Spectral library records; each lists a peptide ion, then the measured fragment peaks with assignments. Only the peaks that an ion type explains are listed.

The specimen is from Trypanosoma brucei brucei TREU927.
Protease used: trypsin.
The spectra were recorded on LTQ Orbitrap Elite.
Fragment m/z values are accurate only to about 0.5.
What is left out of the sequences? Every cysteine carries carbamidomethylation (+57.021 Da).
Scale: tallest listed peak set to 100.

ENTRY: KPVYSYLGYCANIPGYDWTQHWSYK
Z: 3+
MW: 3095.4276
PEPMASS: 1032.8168
583.29 <7> "y4", 708.79 <12> "b12²⁺", 765.73 <20> "b13²⁺", 784.53 <100> "y12²⁺", 841.19 <7> "y13²⁺", 949.63 <8> "y7", 1013.67 <15> "y16²⁺", 1095.34 <7> "y17²⁺", 1123.82 <11> "y18²⁺", 1135.55 <7> "y8",
1350.90 <9> "b22²⁺", 1387.11 <16> "y22²⁺", 1416.77 <14> "b12", 1417.72 <10> "b12 iso1", 1436.50 <6> "y23²⁺", 1470.74 <13> "y11", 1484.86 <8> "y24²⁺", 1529.76 <30> "b13", 1530.77 <29> "b13 iso1", 1567.70 <83> "y12",
1568.66 <73> "y12 iso1"
Chance of being right: 99%